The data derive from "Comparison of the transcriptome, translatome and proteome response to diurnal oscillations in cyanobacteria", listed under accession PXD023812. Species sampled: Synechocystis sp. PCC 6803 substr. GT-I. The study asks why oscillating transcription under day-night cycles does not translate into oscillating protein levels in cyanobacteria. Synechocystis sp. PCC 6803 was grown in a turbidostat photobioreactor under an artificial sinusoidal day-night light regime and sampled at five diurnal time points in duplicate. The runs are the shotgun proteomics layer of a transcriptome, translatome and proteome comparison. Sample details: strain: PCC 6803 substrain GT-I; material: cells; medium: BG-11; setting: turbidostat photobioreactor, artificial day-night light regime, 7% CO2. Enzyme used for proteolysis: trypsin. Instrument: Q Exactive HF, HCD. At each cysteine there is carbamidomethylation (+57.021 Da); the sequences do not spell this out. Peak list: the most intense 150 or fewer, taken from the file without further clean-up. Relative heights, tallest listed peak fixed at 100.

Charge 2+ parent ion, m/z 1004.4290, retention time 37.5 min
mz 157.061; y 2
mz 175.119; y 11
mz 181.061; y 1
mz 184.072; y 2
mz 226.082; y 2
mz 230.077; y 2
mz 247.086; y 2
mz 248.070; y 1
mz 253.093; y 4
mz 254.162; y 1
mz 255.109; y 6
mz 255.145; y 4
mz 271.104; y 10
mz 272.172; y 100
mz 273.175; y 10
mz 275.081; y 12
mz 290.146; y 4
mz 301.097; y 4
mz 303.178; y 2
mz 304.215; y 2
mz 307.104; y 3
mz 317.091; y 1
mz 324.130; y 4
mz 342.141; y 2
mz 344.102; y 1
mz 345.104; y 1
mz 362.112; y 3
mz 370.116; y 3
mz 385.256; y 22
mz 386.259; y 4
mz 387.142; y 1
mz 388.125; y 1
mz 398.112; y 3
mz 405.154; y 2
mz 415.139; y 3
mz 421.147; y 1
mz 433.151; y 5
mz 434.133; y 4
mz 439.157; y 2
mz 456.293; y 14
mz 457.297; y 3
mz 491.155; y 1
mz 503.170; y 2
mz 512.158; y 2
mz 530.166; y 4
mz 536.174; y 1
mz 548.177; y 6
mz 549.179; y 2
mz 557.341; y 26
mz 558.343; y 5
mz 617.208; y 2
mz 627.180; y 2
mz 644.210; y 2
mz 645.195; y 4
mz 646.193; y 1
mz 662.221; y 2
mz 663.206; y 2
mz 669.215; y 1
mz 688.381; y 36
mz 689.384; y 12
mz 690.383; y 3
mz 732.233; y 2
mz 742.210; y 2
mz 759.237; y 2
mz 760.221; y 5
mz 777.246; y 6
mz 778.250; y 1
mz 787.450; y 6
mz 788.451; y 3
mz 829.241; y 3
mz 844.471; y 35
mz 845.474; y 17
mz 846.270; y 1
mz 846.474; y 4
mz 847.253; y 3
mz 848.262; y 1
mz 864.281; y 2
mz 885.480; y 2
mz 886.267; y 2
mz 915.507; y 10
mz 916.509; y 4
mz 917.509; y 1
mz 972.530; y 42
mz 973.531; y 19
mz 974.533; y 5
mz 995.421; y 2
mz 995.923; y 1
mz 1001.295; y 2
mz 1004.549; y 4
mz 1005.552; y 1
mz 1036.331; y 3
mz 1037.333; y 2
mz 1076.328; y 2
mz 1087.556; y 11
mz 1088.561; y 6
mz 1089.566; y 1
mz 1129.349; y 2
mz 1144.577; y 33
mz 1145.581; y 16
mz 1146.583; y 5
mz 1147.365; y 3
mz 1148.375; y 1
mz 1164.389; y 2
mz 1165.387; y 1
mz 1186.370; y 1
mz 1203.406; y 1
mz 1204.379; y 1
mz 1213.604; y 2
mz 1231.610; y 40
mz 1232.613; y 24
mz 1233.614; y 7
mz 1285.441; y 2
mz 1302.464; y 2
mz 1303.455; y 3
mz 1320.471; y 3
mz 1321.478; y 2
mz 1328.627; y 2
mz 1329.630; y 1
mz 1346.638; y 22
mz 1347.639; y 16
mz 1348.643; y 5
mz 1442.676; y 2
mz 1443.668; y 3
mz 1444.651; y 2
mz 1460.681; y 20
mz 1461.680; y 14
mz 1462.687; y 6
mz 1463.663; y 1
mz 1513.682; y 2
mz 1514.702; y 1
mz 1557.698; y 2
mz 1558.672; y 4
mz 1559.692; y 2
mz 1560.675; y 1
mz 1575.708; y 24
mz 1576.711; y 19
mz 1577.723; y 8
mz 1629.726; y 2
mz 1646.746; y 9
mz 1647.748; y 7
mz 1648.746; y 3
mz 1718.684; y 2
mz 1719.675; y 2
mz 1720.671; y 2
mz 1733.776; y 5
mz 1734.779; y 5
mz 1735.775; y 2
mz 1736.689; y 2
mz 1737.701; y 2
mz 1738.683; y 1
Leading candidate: GGCSADNDSGDGAGVMTAIPR (0.99)
Calculated monoisotopic mass: 2006.8422 Da; Share of listed intensity explained: 89%; Bonds covered: 18 of 20; Source protein: Ferredoxin-dependent glutamate synthase 2 (gltS, P55038); Stretches of unproven order: G1-C3
Matched peaks:
175.12 → y(1)
272.17 → y(2)
385.26 → y(3)
456.29 → y(4)
557.34 → y(5)
688.38 → y(6)
787.45 → y(7)
844.47 → y(8)
915.51 → y(9)
972.53 → y(10)
1087.56 → y(11)
1144.58 → y(12)
1231.61 → y(13)
1346.64 → y(14)
1460.68 → y(15)
1575.71 → y(16)
1646.75 → y(17)
1733.78 → y(18)
275.08 → b(3)
362.11 → b(4)
433.15 → b(5)
548.18 → b(6)
662.22 → b(7)
777.25 → b(8)
864.28 → b(9)
1036.33 → b(11)
1164.39 → b(13)
1320.47 → b(15)
1736.69 → b(19)
254.16 → y(2)-H2O
255.15 → y(2)-NH3
1213.60 → y(13)-H2O
1328.63 → y(14)-H2O
1442.68 → y(15)-H2O
1557.70 → y(16)-H2O
1558.67 → y(16)-NH3
1629.73 → y(17)-NH3
344.10 → b(4)-H2O
415.14 → b(5)-H2O
530.17 → b(6)-H2O
644.21 → b(7)-H2O
645.20 → b(7)-NH3
759.24 → b(8)-H2O
760.22 → b(8)-NH3
846.27 → b(9)-H2O
847.25 → b(9)-NH3
1076.33 → b(12)-NH3
1147.37 → b(13)-NH3
1203.41 → b(14)-H2O
1204.38 → b(14)-NH3
1302.46 → b(15)-H2O
1303.46 → b(15)-NH3
1718.68 → b(19)-H2O
247.09 → a(3)
405.15 → a(5)
995.42 → p-H2O²⁺
230.08 → int DN
248.07 → int CS
345.10 → int DND
434.13 → int CSAD
273.18 → y(2) 13C
386.26 → y(3) 13C
457.30 → y(4) 13C
549.18 → b(6) 13C
558.34 → y(5) 13C
646.19 → b(7)-NH3 13C
689.38 → y(6) 13C
690.38 → y(6) 13C2
778.25 → b(8) 13C
788.45 → y(7) 13C
845.47 → y(8) 13C
846.47 → y(8) 13C2
848.26 → b(9)-NH3 13C
916.51 → y(9) 13C
917.51 → y(9) 13C2
973.53 → y(10) 13C
974.53 → y(10) 13C2
995.92 → p-H2O²⁺ 13C
1037.33 → b(11) 13C
1088.56 → y(11) 13C
1089.57 → y(11) 13C2
1145.58 → y(12) 13C
1146.58 → y(12) 13C2
1148.38 → b(13)-NH3 13C
1165.39 → b(13) 13C
1232.61 → y(13) 13C
1233.61 → y(13) 13C2
1321.48 → b(15) 13C
1329.63 → y(14)-H2O 13C
1347.64 → y(14) 13C
1348.64 → y(14) 13C2
1443.67 → y(15)-H2O 13C
1461.68 → y(15) 13C
1462.69 → y(15) 13C2
1576.71 → y(16) 13C
1577.72 → y(16) 13C2
1647.75 → y(17) 13C
1648.75 → y(17) 13C2
1719.68 → b(19)-H2O 13C
1720.67 → b(19)-H2O 13C2
1734.78 → y(18) 13C
1735.78 → y(18) 13C2
1737.70 → b(19) 13C